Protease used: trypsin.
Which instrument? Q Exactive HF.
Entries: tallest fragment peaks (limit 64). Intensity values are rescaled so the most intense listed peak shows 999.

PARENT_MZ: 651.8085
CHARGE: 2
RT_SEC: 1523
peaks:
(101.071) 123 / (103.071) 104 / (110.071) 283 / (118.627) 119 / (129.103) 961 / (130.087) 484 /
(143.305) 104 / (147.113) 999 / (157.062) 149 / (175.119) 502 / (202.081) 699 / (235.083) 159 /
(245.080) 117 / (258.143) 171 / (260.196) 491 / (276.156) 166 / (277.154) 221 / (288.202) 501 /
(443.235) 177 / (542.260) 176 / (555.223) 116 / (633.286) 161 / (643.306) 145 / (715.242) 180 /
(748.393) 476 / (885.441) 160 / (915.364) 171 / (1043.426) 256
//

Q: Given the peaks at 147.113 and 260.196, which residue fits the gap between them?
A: The spacing of 113.083 matches leucine or isoleucine (L/I), whose residue mass is 113.084.

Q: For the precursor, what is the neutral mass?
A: With 1.00728 as the proton mass, (m/z − 1.00728) × 2 = 1301.602 Da.

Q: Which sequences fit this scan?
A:
* SNESHC(cam)SLQIK [secure, 99%]

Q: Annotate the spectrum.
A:
ion	m/z
y1	147.113
y1-H2O	129.103
b2	202.081
y2	260.196
y1-NH3	130.087
y6	748.393
imm(H)	110.071
b9	1043.426
b6	715.242
y7++	443.235
y9-H2O++	542.260
b8	915.364
p-NH3++	643.306
imm(Q)	101.071
b5	555.223

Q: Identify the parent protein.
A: Cap-specific mRNA (nucleoside-2'-O-)-methyltransferase 1 (CMTR1, Q8N1G2), residues 499 to 509.

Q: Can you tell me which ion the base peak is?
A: That's y1 at m/z 147.113, in other words the last residue (K), charge 1+.